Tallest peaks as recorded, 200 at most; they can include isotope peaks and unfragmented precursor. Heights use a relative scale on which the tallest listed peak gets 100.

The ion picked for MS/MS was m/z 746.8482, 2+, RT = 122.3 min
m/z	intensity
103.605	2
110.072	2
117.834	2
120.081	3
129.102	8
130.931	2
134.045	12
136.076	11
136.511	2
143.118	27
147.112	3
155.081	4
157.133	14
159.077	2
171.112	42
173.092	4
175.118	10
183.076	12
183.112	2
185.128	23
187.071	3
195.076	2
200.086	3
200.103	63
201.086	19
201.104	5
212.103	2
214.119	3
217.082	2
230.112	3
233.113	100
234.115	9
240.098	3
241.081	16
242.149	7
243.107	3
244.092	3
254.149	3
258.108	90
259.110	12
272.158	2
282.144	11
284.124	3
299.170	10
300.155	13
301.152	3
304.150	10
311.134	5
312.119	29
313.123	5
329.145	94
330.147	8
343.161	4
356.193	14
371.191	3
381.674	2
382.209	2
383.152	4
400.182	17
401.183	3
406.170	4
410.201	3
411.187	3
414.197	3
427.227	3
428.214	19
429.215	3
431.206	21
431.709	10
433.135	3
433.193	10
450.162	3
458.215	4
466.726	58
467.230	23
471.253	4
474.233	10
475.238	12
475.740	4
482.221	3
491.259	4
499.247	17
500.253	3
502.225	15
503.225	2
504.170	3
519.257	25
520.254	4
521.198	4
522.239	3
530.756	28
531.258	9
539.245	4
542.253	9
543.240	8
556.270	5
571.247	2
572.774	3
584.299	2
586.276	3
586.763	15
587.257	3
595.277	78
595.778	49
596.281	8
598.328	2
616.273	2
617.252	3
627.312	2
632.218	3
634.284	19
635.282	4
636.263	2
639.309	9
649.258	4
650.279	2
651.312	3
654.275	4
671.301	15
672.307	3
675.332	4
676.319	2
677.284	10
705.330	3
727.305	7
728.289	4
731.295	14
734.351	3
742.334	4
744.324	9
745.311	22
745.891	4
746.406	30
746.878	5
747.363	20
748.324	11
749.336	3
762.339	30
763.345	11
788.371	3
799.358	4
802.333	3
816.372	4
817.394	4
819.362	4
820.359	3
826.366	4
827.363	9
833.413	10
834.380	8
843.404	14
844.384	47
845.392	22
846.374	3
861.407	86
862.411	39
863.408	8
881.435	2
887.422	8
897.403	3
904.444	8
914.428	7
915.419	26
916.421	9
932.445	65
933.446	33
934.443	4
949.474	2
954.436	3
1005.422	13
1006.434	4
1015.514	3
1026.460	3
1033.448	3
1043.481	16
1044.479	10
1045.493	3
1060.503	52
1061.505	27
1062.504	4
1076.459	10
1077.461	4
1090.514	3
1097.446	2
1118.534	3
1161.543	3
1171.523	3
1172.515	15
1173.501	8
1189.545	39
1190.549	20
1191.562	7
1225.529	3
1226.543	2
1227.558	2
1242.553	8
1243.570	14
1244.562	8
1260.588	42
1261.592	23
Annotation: 134.05 [y(1)] | 233.11 [y(2)] | 304.15 [y(3)] | 433.19 [y(4)] | 185.13 [b(2)] | 242.15 [b(3)] | 356.19 [b(4)] | 519.26 [b(5)] | 634.28 [b(6)] | 762.34 [b(7)] | 861.41 [b(8)] | 932.45 [b(9)] | 1060.50 [b(10)] | 1189.55 [b(11)] | 1260.59 [b(12)] | 543.24 [y(5)-H2O] | 502.23 [b(5)-NH3] | 616.27 [b(6)-H2O] | 617.25 [b(6)-NH3] | 744.32 [b(7)-H2O] | 843.40 [b(8)-H2O] | 844.38 [b(8)-NH3] | 914.43 [b(9)-H2O] | 915.42 [b(9)-NH3] | 1043.48 [b(10)-NH3] | 1172.52 [b(11)-NH3] | 157.13 [a(2)] | 491.26 [a(5)] | 734.35 [a(7)] | 833.41 [a(8)] | 143.12 [internal VA-CO] | 171.11 [internal VA] | 173.09 [internal EA-CO] | 183.08 [internal EA-H2O] | 200.10 [internal AQ] | 201.09 [internal EA] | 230.11 [internal QE-CO] | 240.10 [internal QE-H2O] | 243.11 [internal AGN] | 244.09 [internal DQ] | 258.11 [internal QE] | 282.14 [internal EAV-H2O] | 299.17 [internal QVA] | 300.16 [internal EAV] | 311.13 [internal AQE-H2O] | 329.15 [internal AQE] | 343.16 [internal DQV] | 400.18 [internal AQEA] | 406.17 [internal AGNY] | 414.20 [internal DQVA] | 427.23 [internal QVAQ] | 428.21 [internal VAQE] | 450.16 [internal GNYD] | 521.20 [internal NYDQ] | 136.08 [imm. Y] | 201.10 [internal AQ 13C] | 234.12 [y(2) 13C] | 259.11 [internal QE 13C] | 330.15 [internal AQE 13C] | 401.18 [internal AQEA 13C] | 429.22 [internal VAQE 13C] | 503.23 [b(5)-NH3 13C] | 635.28 [b(6) 13C] | 763.35 [b(7) 13C] | 845.39 [b(8)-NH3 13C] | 862.41 [b(8) 13C] | 863.41 [b(8) 13C2] | 916.42 [b(9)-NH3 13C] | 933.45 [b(9) 13C] | 934.44 [b(9) 13C2] | 1044.48 [b(10)-NH3 13C] | 1061.51 [b(10) 13C] | 1062.50 [b(10) 13C2] | 1190.55 [b(11) 13C] | 1191.56 [b(11) 13C2] | 1261.59 [b(12) 13C]
Leading candidate: LAGNYDQVAQEAVD [0.99]
Modified residues: none | Elemental formula: C63H97N17O25 | Precursor mass error: -1.5 ppm | Share of listed intensity explained: 62% | Backbone bonds with an ion: 12 of 13 | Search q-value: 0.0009 | Measured neutral mass: 1491.682 Da

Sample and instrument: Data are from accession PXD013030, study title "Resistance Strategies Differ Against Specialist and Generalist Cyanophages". Recorded for this sample: organism: Synechococcus; treatment: cyanophage infection. The proteins had been digested by trypsin. Mass spectrometer: Q Exactive. Fragmentation method: HCD.